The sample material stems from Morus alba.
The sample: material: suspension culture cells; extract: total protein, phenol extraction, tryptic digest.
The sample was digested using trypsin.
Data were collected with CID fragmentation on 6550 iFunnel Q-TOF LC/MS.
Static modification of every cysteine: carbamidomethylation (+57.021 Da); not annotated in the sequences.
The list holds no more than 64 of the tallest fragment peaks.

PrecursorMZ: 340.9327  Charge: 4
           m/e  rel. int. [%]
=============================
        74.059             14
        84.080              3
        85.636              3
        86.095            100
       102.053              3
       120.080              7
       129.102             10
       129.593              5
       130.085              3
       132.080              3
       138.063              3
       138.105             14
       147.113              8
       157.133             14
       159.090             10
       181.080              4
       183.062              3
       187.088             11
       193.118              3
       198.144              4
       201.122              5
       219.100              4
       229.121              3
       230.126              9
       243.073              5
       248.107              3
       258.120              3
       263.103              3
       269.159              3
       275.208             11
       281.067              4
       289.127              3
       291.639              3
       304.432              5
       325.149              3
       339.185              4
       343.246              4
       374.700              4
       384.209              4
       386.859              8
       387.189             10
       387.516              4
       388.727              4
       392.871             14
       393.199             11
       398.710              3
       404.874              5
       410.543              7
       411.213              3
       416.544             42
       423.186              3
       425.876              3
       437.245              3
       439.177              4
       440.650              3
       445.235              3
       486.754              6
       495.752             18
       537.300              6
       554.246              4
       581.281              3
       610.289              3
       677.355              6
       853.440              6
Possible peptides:
1. LAWHSAGTFDKK 99%
Formula: C63H93N17O17 | Explained intensity: 63% | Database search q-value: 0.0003 | Stretches of unproven order: S5-T8, F9-D10
Peaks accounted for:
86.095 imm. L/I
416.544 y11 3+
495.752 y9 2+
157.133 a2
74.059 y1 2+
392.871 y10 3+
138.105 y2 2+
275.208 y2
159.090 imm. W
129.102 y1-H2O
147.113 y1
120.080 imm. F
677.355 y6-H2O
486.754 y9-H2O 2+
537.300 y4
853.440 y8
129.593 y2-NH3 2+
374.700 y7-H2O 2+
339.185 y6-H2O 2+
263.103 FD internal
84.080 imm. K-NH3
269.159 y4 2+
130.085 y1-NH3